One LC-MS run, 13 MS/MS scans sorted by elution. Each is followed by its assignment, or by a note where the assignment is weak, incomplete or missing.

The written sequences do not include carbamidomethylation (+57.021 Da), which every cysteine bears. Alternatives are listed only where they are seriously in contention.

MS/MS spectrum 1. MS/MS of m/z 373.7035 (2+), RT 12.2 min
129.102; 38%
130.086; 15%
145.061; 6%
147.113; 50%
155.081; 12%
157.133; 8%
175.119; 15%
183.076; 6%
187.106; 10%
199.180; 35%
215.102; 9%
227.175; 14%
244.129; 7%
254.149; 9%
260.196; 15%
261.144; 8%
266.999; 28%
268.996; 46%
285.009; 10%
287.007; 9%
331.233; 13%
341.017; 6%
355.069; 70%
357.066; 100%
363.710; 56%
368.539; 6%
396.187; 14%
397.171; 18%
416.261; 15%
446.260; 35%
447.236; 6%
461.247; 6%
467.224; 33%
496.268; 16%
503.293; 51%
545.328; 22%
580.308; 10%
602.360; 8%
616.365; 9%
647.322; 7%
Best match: none found

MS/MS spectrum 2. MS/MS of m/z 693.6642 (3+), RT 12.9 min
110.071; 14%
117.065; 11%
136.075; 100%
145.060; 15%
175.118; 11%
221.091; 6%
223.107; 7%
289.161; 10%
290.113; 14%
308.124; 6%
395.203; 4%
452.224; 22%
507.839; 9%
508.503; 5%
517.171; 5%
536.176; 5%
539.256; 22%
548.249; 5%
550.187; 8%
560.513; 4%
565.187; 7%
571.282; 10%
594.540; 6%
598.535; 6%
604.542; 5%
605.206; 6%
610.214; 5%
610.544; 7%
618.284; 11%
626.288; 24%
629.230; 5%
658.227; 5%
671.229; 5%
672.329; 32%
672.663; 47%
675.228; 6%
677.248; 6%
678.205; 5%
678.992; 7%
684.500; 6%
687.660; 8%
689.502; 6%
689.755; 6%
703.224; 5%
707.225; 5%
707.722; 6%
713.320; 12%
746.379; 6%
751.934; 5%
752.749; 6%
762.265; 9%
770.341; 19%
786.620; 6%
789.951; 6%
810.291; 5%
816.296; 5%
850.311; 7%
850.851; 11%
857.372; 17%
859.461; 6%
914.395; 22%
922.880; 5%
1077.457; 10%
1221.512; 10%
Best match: RDEAVTGQSEM(ox)LKAEENR [90%]
Formula: C82H139N27O34S | Backbone bonds with an ion: 7 of 17
Marked peaks: 175.118 y1 | 289.161 y2 | 618.284 y5 | 746.379 y6 | 859.461 y7 | 571.282 b5 | 672.329 b6 | 687.660 precursor-H2O+++

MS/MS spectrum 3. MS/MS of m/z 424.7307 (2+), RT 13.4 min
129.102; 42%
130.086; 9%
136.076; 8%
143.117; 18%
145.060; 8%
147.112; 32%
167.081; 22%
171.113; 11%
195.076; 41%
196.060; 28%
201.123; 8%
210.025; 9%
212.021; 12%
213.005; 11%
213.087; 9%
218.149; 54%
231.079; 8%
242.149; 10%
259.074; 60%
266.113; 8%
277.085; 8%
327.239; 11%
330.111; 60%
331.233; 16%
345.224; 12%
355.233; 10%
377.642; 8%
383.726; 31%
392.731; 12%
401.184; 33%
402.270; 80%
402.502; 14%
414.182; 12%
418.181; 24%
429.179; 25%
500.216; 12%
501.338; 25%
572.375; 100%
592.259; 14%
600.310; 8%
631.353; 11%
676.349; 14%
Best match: EM(ox)AVAIAK [98%]
Formula: C36H65N9O12S | Backbone bonds with an ion: 6 of 7
Marked peaks: 147.112 y1 | 218.149 y2 | 331.233 y3 | 402.270 y4 | 501.338 y5 | 572.375 y6 | 277.085 b2 | 129.102 y1-H2O | 130.086 y1-NH3 | 201.123 y2-NH3 | 213.087 b2-CH4SO | 259.074 b2-H2O | 330.111 b3-H2O | 429.179 b4-H2O | 500.216 b5-H2O | 392.731 precursor-CH4SO++ | 143.117 internal-AV-CO | 171.113 internal-AV | 242.149 internal-AVA | 355.233 internal-AVAI

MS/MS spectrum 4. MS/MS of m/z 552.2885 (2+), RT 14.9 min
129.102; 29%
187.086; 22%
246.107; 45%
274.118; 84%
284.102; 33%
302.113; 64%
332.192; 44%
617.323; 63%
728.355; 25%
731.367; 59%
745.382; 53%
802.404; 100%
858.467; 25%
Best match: SGTLQDAVANK [90%]
Formula: C45H78N14O18 | Backbone bonds with an ion: 4 of 10
Marked peaks: 332.192 y3 | 617.323 y6 | 745.382 y7 | 858.467 y8 | 246.107 b3 | 129.102 y1-H2O | 728.355 y7-NH3

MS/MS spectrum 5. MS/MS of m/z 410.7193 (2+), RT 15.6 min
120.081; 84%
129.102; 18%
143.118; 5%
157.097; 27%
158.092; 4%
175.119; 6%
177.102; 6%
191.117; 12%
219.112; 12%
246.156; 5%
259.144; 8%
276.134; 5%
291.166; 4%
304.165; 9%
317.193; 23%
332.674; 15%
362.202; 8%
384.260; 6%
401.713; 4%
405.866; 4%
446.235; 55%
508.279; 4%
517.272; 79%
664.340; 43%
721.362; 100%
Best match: VGFAEAAR [98%]
Formula: C36H57N11O11 | Backbone bonds with an ion: 7 of 7
Marked peaks: 175.119 y1 | 246.156 y2 | 317.193 y3 | 446.235 y4 | 517.272 y5 | 664.340 y6 | 332.674 y6++ | 721.362 y7 | 157.097 b2 | 304.165 b3 | 158.092 y1-NH3 | 129.102 a2 | 401.713 precursor-H2O++ | 191.117 internal-FA-CO | 219.112 internal-FA | 276.134 internal-GFA | 120.081 imm. F

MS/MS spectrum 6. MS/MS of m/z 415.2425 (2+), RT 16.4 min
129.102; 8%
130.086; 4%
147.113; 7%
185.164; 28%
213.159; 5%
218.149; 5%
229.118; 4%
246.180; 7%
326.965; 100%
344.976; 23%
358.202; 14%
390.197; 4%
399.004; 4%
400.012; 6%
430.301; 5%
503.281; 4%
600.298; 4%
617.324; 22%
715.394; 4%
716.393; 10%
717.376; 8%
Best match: LVNIGDAK [90%]
Formula: C36H64N10O12 | Backbone bonds with an ion: 6 of 7
Marked peaks: 147.113 y1 | 218.149 y2 | 390.197 y4 | 503.281 y5 | 617.324 y6 | 716.393 y7 | 213.159 b2 | 129.102 y1-H2O | 130.086 y1-NH3 | 600.298 y6-NH3 | 185.164 a2

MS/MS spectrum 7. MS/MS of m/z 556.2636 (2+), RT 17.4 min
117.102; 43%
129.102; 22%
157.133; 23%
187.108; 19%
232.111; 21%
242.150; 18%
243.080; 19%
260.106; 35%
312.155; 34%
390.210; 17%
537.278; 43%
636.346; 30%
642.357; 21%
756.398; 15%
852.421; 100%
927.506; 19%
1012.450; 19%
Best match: none found

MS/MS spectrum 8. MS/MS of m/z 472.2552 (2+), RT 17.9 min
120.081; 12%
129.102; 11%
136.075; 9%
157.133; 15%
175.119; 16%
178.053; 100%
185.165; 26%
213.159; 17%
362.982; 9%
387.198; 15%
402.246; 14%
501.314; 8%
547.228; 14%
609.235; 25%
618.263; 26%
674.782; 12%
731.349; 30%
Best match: LVIACPDR [95%]
Formula: C40H70N12O12S | Backbone bonds with an ion: 5 of 7
Marked peaks: 175.119 y1 | 387.198 y3 | 547.228 y4 | 618.263 y5 | 731.349 y6 | 213.159 b2 | 185.165 a2

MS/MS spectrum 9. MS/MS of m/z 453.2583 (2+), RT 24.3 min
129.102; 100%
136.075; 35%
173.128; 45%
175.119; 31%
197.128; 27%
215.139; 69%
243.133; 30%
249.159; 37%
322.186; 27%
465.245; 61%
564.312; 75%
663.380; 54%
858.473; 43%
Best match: EIVELFR [80%]
Marked peaks: 175.119 y1 | 322.186 y2 | 564.312 y4 | 663.380 y5 | 243.133 b2 | 215.139 a2

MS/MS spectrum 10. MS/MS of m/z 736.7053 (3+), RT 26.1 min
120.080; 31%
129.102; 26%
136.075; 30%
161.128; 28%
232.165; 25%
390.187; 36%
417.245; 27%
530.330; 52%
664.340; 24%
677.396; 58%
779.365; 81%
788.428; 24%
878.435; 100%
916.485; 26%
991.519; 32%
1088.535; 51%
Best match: none found

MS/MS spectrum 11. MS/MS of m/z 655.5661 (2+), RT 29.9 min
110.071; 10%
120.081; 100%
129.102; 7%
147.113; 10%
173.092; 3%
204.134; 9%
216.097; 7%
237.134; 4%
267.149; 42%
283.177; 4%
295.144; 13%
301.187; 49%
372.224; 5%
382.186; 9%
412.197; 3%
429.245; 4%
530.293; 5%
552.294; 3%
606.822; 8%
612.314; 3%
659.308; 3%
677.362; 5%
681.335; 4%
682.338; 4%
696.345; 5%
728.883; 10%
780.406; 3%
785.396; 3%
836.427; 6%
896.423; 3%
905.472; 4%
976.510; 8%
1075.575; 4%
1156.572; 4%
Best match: unidentified
Seems to contain ions of: FFSQPFHVAEVFTGAPGK (3+, m/z 656.00): 147.113 y1 | 204.134 y2 | 295.144 b2 | 301.187 y3 | 372.224 y4 | 429.245 y5 | 530.293 y6 | 677.362 y7 | 905.472 y9 | 976.510 y10 | 1075.575 y11

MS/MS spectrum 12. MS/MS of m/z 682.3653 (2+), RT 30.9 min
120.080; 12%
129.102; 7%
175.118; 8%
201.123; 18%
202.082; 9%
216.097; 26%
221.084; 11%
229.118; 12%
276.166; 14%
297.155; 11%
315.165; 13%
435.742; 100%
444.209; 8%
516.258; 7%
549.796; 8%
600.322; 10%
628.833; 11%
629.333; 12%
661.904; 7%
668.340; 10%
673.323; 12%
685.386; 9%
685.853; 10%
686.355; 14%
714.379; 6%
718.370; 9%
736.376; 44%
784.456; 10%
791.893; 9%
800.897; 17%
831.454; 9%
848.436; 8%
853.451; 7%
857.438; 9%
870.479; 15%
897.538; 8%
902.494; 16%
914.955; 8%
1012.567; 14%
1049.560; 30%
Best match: NSIFALDVIDTR [98%]
Formula: C60H98N16O20 | Backbone bonds with an ion: 7 of 11
Marked peaks: 175.118 y1 | 276.166 y2 | 718.370 y6 | 831.454 y7 | 902.494 y8 | 1049.560 y9 | 202.082 b2 | 315.165 b3 | 297.155 b3-H2O | 629.333 b6-NH3 | 120.080 imm. F
Probably mixed in: TNLDKLVIDLETNGTLDPEEAIRR (4+, m/z 682.12): 216.097 b2 | 444.209 b4 | 685.386 b6 | 784.456 b7 | 870.479 y7 | 897.538 b8 | 1012.567 b9

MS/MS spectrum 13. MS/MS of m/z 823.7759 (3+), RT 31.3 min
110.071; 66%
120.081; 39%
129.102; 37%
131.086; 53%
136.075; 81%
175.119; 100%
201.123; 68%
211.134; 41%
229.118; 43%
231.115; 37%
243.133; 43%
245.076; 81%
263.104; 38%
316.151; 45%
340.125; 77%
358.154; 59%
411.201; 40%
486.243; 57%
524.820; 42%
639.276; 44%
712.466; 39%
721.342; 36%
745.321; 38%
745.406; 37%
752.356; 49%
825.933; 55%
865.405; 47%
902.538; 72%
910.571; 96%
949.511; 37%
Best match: unassigned

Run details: Protease: trypsin. Acquired on Orbitrap Astral.